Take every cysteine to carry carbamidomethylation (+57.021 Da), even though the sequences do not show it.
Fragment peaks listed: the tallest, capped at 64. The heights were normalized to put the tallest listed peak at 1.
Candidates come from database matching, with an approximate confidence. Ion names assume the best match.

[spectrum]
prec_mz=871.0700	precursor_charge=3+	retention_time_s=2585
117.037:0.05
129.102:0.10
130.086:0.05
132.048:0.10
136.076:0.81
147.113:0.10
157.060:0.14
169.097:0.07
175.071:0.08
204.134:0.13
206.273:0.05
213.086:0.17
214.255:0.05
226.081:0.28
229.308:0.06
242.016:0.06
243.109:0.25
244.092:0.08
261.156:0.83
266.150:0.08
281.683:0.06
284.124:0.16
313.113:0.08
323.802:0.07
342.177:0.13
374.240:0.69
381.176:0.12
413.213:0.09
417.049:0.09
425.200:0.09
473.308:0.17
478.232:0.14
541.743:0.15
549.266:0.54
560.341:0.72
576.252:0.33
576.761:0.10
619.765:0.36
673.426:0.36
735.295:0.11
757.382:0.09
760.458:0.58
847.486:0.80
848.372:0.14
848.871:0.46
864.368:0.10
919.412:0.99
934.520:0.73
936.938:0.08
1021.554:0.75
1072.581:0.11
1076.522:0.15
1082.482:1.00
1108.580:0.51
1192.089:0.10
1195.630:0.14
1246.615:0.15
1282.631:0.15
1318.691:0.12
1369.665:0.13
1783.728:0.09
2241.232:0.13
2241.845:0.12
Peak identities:
  129.102 y(1)-H2O
  130.086 y(1)-NH3
  136.076 imm. Y
  147.113 y(1)
  157.060 int(SS-H2O)
  169.097 b(2)
  175.071 int(SS)
  204.134 y(2)
  213.086 int(PD)
  261.156 y(3)
  266.150 int(PPA)
  284.124 b(3)
  374.240 y(4)
  381.176 b(4)
  473.308 y(5)
  478.232 b(5)
  549.266 b(6)
  560.341 y(6)
  673.426 y(7)
  760.458 y(8)
  847.486 y(9)
  848.372 b(9)
  919.412 b(10)
  934.520 y(10)
  1021.554 y(11)
  1082.482 b(11)
  1108.580 y(12)
  1195.630 y(13)
  1282.631 y(14)
  1369.665 y(15)
Ranking:
1. APDPPAPDSAYCSSSSSSSSLSVLGGK: almost certain
Modifications: only the fixed ones; Molecular formula: C108H171N29O44S; Calculated mass: 2610.1755 Da; Cleavages seen: 23 of 26; Source protein: GAS2-like protein 1 (GAS2L1, Q99501); Location: 550-576; Taxon: Homo sapiens; Precursor neutral mass: 2610.188 Da

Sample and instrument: The sample was taken from Homo sapiens. The enzyme used for digestion was trypsin. Fragmentation was done with HCD.